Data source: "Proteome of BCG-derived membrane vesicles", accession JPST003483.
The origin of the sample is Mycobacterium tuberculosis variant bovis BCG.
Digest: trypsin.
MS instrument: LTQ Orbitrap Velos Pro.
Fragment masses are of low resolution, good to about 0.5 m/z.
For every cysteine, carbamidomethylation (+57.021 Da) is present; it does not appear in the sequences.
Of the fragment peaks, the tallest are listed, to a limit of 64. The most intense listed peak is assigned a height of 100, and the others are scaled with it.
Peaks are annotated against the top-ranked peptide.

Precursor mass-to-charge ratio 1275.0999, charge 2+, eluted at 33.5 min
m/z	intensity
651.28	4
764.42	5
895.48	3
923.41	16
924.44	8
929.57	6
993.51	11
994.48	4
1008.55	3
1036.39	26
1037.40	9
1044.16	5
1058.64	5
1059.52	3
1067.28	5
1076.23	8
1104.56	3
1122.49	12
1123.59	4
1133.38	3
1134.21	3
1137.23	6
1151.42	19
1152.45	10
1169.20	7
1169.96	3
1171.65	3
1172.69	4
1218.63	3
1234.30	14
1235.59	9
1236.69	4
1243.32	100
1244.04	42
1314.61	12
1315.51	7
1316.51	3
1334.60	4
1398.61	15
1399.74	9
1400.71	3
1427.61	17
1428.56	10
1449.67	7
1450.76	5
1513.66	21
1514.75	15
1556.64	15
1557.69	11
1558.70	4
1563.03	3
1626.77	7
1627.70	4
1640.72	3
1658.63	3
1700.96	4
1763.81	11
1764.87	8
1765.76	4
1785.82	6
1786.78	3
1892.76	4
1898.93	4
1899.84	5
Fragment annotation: 1036.39 b9+, 1513.66 y12+, 1151.42 b10+, 1427.61 b12+, 923.41 b8+, 1556.64 b13+, 1398.61 y11+, 1514.75 y12+ isotope, 1122.49 y9+, 1314.61 b11+, 993.51 y8+, 1763.81 y14+, 1557.69 b13+ isotope, 1428.56 b12+ isotope, 1152.45 b10+ isotope, 1235.59 y10+, 1037.40 b9+ isotope, 1399.74 y11+ isotope, 1764.87 y14+ isotope, 924.44 b8+ isotope, 1626.77 y13+, 1169.20 y19++, 1315.51 b11+ isotope, 1785.82 b15+, 1899.84 b16+ isotope, 764.42 y6+, 1123.59 y9+ isotope, 1236.69 y10+ isotope, 1898.93 b16+, 651.28 y5+, 994.48 y8+ isotope, 1627.70 y13+ isotope, 1892.76 y15+, 1786.78 b15+ isotope, 895.48 a8+, 1008.55 a9+, 1640.72 b14-NH3+, 1104.56 y9-H2O+
Best match: IVADEEEHIDYLETQLELM[Oxidation]DK [99%]
Chemical formula: C110H173N25O42S; Theoretical neutral mass: 2548.1891 Da; Precursor error: -1.5 ppm; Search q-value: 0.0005; Protein: Bacterioferritin BfrA (bfr, P9WPQ9); Residues: 123-143; Taxon: Mycobacterium tuberculosis; Residues the ladder does not order: I1-V2, A3-E6, T14-Q15, E17-K21